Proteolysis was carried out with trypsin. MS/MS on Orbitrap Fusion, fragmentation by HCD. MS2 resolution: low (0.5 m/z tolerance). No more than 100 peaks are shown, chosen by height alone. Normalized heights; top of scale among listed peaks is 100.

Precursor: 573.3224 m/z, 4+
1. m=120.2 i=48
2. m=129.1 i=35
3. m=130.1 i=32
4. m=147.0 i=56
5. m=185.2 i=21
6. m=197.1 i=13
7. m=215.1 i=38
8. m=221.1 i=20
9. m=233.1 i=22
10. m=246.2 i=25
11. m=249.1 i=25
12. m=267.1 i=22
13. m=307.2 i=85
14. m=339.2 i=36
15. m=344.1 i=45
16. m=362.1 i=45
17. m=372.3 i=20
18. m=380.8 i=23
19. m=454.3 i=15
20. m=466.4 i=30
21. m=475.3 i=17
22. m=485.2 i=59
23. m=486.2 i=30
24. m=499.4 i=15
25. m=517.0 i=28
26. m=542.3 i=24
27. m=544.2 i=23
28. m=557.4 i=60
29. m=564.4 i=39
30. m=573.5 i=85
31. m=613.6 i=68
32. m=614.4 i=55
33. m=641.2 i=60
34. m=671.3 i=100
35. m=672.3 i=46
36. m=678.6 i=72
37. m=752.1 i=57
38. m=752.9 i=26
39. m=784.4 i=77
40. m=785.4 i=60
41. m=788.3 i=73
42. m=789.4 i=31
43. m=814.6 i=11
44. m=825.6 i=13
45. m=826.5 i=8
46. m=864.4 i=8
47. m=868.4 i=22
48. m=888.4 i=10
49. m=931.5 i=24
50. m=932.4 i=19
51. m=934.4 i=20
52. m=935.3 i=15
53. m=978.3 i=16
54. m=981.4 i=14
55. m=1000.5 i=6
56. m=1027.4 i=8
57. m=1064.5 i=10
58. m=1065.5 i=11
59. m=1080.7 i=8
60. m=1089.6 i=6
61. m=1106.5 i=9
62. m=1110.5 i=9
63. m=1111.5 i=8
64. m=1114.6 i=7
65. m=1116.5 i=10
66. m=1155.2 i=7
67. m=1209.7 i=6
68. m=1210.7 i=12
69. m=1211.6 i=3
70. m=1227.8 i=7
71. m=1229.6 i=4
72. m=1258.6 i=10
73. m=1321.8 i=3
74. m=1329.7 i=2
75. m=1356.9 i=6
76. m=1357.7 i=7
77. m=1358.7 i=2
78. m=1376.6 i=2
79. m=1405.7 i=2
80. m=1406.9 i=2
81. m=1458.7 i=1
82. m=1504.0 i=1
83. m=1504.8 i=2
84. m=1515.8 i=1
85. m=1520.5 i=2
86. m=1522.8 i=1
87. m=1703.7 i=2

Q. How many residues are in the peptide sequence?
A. 20 residues.

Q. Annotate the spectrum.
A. y1 (147.0) | y2 (246.2) | y7 (814.6) | y10(2+) (557.4) | y11(2+) (613.6) | y12(2+) (678.6) | y13(2+) (752.1) | y14(2+) (825.6) | y19(2+) (1110.5) | b5 (542.3) | b6 (641.2) | b7 (788.3) | b9 (1064.5) | y9-18 (981.4) | y11-17 (1209.7) | b15-18(2+) (864.4) | b2 or y1-18 (129.1) | immonium F (120.2) | b7+i (789.4)

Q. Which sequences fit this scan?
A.
- AGQREVFFELNGQLRSVLVK - confident

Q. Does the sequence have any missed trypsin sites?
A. 2 in total, after R4 and R15.